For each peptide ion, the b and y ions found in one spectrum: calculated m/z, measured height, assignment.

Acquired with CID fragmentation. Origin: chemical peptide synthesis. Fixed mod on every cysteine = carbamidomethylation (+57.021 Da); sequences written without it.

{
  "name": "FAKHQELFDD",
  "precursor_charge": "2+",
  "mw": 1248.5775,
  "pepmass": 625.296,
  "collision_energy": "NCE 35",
  "mz": [219.113, 249.072, 347.208, 371.188, 396.140, 427.730, 484.267, 501.264, 509.224, 516.243, 551.762, 558.777, 612.325, 741.368, 766.325, 854.452, 903.384, 1001.520, 1031.479],
  "intensity": [2, 6, 2, 2, 8, 8, 4, 37, 4, 9, 5, 100, 6, 12, 3, 26, 7, 10, 4],
  "label": ["b2", "y2", "b3", "b6 2+", "y3", "b7 2+", "b4", "b8 2+", "y4", "y8 2+", "y9 2+", "b9 2+", "b5", "b6", "y6", "b7", "y7", "b8", "y8"]
}

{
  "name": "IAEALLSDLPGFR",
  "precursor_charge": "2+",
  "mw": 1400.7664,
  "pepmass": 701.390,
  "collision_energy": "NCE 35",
  "mz": [314.171, 379.209, 385.208, 476.262, 498.292, 589.346, 609.330, 611.376, 791.405, 813.435, 904.489, 926.519, 1017.573, 1023.572, 1088.610, 1217.652, 1227.662],
  "intensity": [3, 4, 9, 100, 24, 33, 4, 32, 67, 22, 45, 53, 10, 2, 5, 1, 5],
  "label": ["b3", "y3", "b4", "y4", "b5", "y5", "y11 2+", "b6", "y7", "b8", "y8", "b9", "y9", "b10", "y10", "y11", "b12"]
}

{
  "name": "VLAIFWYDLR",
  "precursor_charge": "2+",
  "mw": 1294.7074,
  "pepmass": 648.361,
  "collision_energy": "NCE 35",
  "mz": [213.160, 284.197, 288.203, 397.281, 403.230, 450.224, 542.285, 544.349, 566.293, 598.827, 730.429, 752.373, 893.492, 899.441, 1008.519, 1012.525, 1083.562, 1121.603],
  "intensity": [14, 25, 10, 21, 9, 1, 6, 20, 22, 2, 16, 47, 7, 100, 11, 22, 43, 4],
  "label": ["b2", "b3", "y2", "b4", "y3", "y6 2+", "y8 2+", "b5", "y4", "y9 2+", "b6", "y5", "b7", "y6", "b8", "y7", "y8", "b9"]
}

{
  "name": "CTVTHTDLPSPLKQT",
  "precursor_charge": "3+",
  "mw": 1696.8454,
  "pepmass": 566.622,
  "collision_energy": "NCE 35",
  "mz": [248.124, 262.086, 293.682, 376.219, 385.724, 408.171, 442.266, 464.713, 489.303, 513.240, 550.303, 556.756, 586.356, 618.833, 661.824, 669.357, 673.388, 718.891, 725.872, 770.441, 789.901, 815.335, 883.525, 928.419, 1112.504],
  "intensity": [4, 4, 15, 31, 100, 11, 11, 24, 4, 24, 4, 41, 43, 2, 9, 4, 15, 13, 13, 41, 46, 17, 4, 74, 6],
  "label": ["y2", "b2", "y5 2+", "y3", "y7 2+", "b7 2+", "y8 2+", "b8 2+", "y4", "b9 2+", "y10 2+", "b10 2+", "y5", "y11 2+", "b12 2+", "y12 2+", "y6", "y13 2+", "b13 2+", "y7", "b14 2+", "b7", "y8", "b8", "b10"]
}

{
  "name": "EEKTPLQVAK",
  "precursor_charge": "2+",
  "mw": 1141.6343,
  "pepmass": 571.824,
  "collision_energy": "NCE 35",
  "mz": [218.150, 259.092, 317.218, 378.734, 387.187, 442.782, 445.277, 463.253, 488.235, 498.772, 507.303, 558.361, 585.288, 655.414, 698.372, 756.461, 826.430, 884.556, 925.499, 996.536, 1013.599],
  "intensity": [7, 2, 6, 3, 6, 41, 3, 2, 13, 26, 53, 3, 1, 100, 2, 54, 1, 10, 2, 9, 3],
  "label": ["y2", "b2", "y3", "y7 2+", "b3", "y8 2+", "y4", "b8 2+", "b4", "b9 2+", "y9 2+", "y5", "b5", "y6", "b6", "y7", "b7", "y8", "b8", "b9", "y9"]
}

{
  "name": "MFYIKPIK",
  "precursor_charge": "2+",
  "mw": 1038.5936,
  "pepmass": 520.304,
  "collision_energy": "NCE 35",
  "mz": [279.116, 357.250, 381.250, 442.180, 454.784, 485.345, 555.264, 598.429, 761.492, 893.495, 908.560],
  "intensity": [25, 13, 20, 19, 23, 16, 4, 27, 100, 10, 16],
  "label": ["b2", "y3", "y6 2+", "b3", "y7 2+", "y4", "b4", "y5", "y6", "b7", "y7"]
}

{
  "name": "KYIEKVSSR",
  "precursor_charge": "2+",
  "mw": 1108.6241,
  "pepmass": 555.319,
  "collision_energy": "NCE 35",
  "mz": [175.119, 262.151, 292.166, 349.183, 353.198, 405.250, 409.740, 448.251, 491.272, 534.292, 576.346, 662.387, 705.389, 761.456, 818.473, 935.520, 981.536],
  "intensity": [2, 2, 7, 17, 2, 7, 7, 26, 100, 8, 34, 8, 43, 5, 57, 2, 36],
  "label": ["y1", "y2", "b2", "y3", "y6 2+", "b3", "y7 2+", "y4", "y8 2+", "b4", "y5", "b5", "y6", "b6", "y7", "b8", "y8"]
}